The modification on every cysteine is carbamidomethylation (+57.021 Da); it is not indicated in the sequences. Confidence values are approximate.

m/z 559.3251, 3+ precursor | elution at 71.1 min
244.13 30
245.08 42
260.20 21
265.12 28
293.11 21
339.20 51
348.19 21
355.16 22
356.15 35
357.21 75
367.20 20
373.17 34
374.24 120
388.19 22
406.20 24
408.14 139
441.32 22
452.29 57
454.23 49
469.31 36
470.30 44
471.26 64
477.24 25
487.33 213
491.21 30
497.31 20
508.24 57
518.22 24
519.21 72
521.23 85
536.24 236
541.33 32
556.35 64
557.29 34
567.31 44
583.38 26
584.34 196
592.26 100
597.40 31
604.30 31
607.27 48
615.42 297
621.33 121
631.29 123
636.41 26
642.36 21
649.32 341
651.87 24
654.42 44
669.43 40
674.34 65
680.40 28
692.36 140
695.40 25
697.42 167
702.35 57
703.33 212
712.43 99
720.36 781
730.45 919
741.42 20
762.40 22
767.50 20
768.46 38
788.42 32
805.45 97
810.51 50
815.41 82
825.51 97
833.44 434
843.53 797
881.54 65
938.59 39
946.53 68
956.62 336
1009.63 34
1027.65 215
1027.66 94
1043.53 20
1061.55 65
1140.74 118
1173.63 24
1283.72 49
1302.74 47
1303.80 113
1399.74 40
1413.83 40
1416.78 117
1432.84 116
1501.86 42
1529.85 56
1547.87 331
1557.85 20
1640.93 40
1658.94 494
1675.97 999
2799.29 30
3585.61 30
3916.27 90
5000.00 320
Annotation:
1675.97 → parent
730.45 → y6
843.53 → y7
720.36 → b6
833.44 → b7
649.32 → b5
956.62 → y8
1547.87 → y13
615.42 → y5
536.24 → b4
1027.65 → y9
487.33 → y4
703.33 → b6-NH3
692.36 → a6
408.14 → internal DEY
621.33 → a5
374.24 → y3
1140.74 → y10
1416.78 → b12
1432.84 → y12
1303.80 → y11
805.45 → a7
521.23 → internal DEYL
357.21 → y3-NH3
519.21 → b4-NH3
946.53 → b8
1061.55 → b9
471.26 → internal DKLN
702.35 → b6-H2O
508.24 → a4
1529.85 → b13
1302.74 → b11
470.30 → y4-NH3
1501.86 → a13
245.08 → internal DE
1399.74 → b12-NH3
469.31 → y4-H2O
356.15 → b3-NH3
373.17 → b3
244.13 → b2
265.12 → internal EY-CO
477.24 → internal EYLA
651.87 → b11++
518.22 → b4-H2O
406.20 → internal EYL
355.16 → b3-H2O
388.19 → internal EYL-H2O
260.20 → y2
348.19 → internal YLA
293.11 → internal EY
Peptide call: KDEYLALLDKLNIK [near certain]
Modified residues: none
Chemical formula: C77H130N18O23
Precursor error: -1.3 ppm
Bonds covered: 13 of 13
Observed mass: 1674.953 Da
Order taken from the database: none

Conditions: The sample analysed here came from Adineta vaga. Sample details: material: whole animal soluble protein extract. Protein digestion was performed with trypsin. MS instrument: timsTOF Pro.